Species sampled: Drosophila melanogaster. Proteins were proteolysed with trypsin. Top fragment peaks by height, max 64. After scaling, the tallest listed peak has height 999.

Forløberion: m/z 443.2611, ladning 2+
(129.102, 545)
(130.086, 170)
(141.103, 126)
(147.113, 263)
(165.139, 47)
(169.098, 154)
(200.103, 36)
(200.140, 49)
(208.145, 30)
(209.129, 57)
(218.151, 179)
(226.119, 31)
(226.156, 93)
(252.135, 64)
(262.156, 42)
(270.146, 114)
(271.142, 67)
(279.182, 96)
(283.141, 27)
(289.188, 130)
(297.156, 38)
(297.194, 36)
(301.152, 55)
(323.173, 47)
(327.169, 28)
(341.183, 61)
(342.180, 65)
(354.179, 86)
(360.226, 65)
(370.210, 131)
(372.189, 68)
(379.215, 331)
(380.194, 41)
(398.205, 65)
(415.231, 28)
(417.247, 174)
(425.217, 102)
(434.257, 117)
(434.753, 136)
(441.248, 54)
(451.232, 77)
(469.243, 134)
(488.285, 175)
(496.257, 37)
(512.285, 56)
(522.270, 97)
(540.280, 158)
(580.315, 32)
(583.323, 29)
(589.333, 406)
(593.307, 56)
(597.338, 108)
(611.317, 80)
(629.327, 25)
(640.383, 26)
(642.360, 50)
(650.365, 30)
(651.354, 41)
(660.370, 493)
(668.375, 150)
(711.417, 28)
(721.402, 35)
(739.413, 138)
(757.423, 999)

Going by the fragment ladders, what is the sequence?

The precursor, m/z 443.2611 with charge state 2+, has neutral mass 884.508 Da.

y ions in order from the C-terminus, measured from water plus a proton (19.018):
y1 147.113: +128.095 = K
y2 218.151: +71.038 = A
y3 289.188: +71.037 = A
y4 360.226: +71.038 = A
y5 417.247: +57.021 = G
y6 488.285: +71.038 = A
y7 589.333: +101.048 = T
y8 660.370: +71.037 = A
y9 757.423: +97.053 = P
MH+ exceeds the last y ion by 128.09, corresponding to K

b series, reading in from the N-terminus, initial value a proton (1.007):
b2 226.156: +225.149 = perhaps K + P (order unknown)
b3 297.194: +71.038 = A
b ion 597.338: +300.144 = a gap of unknown composition
b ion 668.375: +71.037 = A
b ion 739.413: +71.038 = A
What remains between the final b ion and the whole peptide (MH+, less water)? 128.09 = K

The assignment is KPATAGAAAK, and calculation gives its mass as 884.508 Da.

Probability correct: 0.99
Interpreted peaks:
y1-H2O: 129.102
y1-NH3: 130.086
int. PA-CO: 141.103
y1: 147.113
int. PA: 169.098
int. AGA: 200.103
y2-H2O: 200.140
b2-H2O: 208.145
y5^2+: 209.129
y2: 218.151
b2: 226.156
int. PAT-H2O: 252.135
int. PAT: 270.146
int. AGAA: 271.142
b3-H2O: 279.182
y3: 289.188
b3: 297.194
int. ATAG: 301.152
int. PATA: 341.183
y4: 360.226
b9^2+: 370.210
y9^2+: 379.215
int. PATAG: 398.205
y5: 417.247
precursor-H2O^2+: 434.257
precursor-NH3^2+: 434.753
int. PATAGA: 469.243
y6: 488.285
b7-NH3: 580.315
y7: 589.333
b7: 597.338
a8: 640.383
y8-H2O: 642.360
b8-H2O: 650.365
b8-NH3: 651.354
y8: 660.370
b8: 668.375
a9: 711.417
b9-H2O: 721.402
b9: 739.413
y9: 757.423